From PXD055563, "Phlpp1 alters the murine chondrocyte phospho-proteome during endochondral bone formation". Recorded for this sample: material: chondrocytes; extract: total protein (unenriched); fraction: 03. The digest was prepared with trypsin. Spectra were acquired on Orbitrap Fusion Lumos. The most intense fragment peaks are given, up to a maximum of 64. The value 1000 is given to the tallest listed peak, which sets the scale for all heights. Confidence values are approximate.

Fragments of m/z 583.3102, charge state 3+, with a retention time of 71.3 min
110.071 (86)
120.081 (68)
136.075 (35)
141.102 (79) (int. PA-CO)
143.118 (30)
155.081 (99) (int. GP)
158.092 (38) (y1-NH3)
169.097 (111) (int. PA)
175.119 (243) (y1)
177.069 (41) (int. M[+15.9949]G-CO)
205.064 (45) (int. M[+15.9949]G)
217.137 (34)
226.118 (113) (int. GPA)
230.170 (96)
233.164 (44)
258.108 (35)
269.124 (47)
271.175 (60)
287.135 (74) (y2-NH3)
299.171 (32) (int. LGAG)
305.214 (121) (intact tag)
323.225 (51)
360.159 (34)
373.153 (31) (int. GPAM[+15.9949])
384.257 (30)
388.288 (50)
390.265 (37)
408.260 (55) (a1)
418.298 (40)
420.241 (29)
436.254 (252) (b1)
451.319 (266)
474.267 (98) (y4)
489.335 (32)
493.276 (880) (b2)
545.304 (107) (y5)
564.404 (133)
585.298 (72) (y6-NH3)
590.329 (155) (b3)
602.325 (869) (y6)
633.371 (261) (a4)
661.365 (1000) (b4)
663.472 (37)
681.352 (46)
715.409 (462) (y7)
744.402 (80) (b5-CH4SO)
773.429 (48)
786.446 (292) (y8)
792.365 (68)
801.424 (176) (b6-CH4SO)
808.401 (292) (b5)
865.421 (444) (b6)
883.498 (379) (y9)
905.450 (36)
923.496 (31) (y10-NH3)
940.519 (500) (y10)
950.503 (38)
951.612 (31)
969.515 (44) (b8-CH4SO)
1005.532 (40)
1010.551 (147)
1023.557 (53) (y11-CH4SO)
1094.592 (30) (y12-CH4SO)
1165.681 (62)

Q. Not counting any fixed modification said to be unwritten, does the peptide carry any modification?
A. Yes, it bears a TMTpro tag on the N-terminus and oxidation on M5.

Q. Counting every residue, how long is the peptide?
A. It has 15 residues.

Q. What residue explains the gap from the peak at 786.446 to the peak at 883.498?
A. The peaks are 97.052 apart, matching proline (P) with residue mass 97.053.

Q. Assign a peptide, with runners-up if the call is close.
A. [+304.2071]-MGPAM[+15.9949]GPALGAGIER
How sure: high

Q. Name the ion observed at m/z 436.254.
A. At m/z 436.254: b1, corresponding to the first residue (M), charge 1+.

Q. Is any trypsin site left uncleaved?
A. There are none.